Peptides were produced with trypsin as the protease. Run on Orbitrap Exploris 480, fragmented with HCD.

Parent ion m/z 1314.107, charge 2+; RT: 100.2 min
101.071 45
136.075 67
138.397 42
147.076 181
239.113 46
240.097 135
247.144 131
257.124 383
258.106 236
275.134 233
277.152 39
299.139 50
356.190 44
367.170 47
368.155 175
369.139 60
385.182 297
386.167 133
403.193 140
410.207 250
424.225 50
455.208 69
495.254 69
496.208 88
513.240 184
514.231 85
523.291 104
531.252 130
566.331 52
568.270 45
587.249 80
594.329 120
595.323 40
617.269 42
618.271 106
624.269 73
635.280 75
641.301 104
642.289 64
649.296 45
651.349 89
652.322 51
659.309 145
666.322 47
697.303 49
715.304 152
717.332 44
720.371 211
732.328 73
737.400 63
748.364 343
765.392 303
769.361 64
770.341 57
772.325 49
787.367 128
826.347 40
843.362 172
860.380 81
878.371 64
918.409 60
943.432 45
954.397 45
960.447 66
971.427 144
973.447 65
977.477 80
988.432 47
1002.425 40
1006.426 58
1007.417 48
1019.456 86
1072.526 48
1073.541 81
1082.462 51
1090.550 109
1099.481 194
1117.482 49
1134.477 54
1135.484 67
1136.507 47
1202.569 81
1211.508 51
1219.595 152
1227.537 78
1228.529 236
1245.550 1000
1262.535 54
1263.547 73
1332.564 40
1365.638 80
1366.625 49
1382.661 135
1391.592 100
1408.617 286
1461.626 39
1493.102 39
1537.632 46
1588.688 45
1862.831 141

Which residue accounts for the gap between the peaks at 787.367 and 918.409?
Difference 131.042, in line with methionine (M) (residue mass 131.040).

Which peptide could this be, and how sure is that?
VFYLAGNPDIEYPETMQQQQQQ (confidence 99%)

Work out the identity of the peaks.
101.071 (imm(Q)), 136.075 (imm(Y)), 147.076 (y1), 247.144 (b2), 257.124 (y2-H2O), 258.106 (y2-NH3), 275.134 (y2), 277.152 (int(YL)), 356.190 (int(LAGN)), 385.182 (y3-H2O), 386.167 (y3-NH3), 403.193 (y3), 410.207 (b3), 424.225 (int(FYL)), 513.240 (y4-H2O), 523.291 (b4), 531.252 (y4), 566.331 (a5), 587.249 (int(PETMQ)), 594.329 (b5), 642.289 (y5-NH3), 651.349 (b6), 659.309 (y5), 715.304 (int(PETMQQ)), 737.400 (a7), 748.364 (b7-NH3), 765.392 (b7), 770.341 (y6-NH3), 787.367 (y6), 918.409 (y7), 960.447 (b9-NH3), 977.477 (b9), 1002.425 (y8-NH3), 1019.456 (y8), 1090.550 (b10), 1202.569 (b11-NH3), 1219.595 (b11), 1227.537 (y10-H2O), 1228.529 (y10-NH3), 1245.550 (y10), 1365.638 (b12-NH3), 1382.661 (b12), 1391.592 (y11-NH3), 1408.617 (y11), 1862.831 (y15)